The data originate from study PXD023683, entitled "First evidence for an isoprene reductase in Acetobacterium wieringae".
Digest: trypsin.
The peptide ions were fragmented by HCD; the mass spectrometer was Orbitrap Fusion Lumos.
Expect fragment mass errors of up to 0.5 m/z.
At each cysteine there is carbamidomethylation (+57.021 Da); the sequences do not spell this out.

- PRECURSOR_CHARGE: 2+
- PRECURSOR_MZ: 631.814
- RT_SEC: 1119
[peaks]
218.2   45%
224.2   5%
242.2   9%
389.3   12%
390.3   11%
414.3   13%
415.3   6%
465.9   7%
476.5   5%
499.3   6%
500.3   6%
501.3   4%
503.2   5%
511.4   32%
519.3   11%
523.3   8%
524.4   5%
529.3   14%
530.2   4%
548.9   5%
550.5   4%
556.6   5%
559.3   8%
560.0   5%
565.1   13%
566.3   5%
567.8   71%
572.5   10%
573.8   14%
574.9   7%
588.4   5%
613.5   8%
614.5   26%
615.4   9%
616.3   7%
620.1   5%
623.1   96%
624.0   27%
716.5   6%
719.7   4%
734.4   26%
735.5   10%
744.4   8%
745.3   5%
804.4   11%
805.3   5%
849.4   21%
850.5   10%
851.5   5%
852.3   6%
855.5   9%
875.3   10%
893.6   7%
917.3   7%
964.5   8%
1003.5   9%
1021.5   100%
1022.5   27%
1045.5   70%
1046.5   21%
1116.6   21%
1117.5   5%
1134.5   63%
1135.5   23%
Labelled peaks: 1021.5: y10, 623.1: prec-H2O 2+, 567.8: y11 2+, 1045.5: b10, 1134.5: y11, 218.2: y2, 511.4: y10 2+ or b5-H2O, 1022.5: y10 isotope, 734.4: y7, 1135.5: y11 isotope, 1046.5: b10 isotope, 849.4: y8, 1116.6: b11, 529.3: b5, 414.3: b4, 390.3: y4, 519.3: y5, 735.5: y7 isotope, 850.5: y8 isotope, 242.2: b2, 1003.5: y10-H2O, 855.5: b8-H2O, 523.3: b10 2+, 744.4: b7, 964.5: y9, 616.3: b6, 588.4: a6, 224.2: b2-H2O, 530.2: b5 isotope
Putative IDs: {"KLGDDSKEGDAK": 0.99}
Formula: C51H87N15O22
Share of listed intensity explained: 73%
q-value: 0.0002
Precursor neutral mass: 1261.613 Da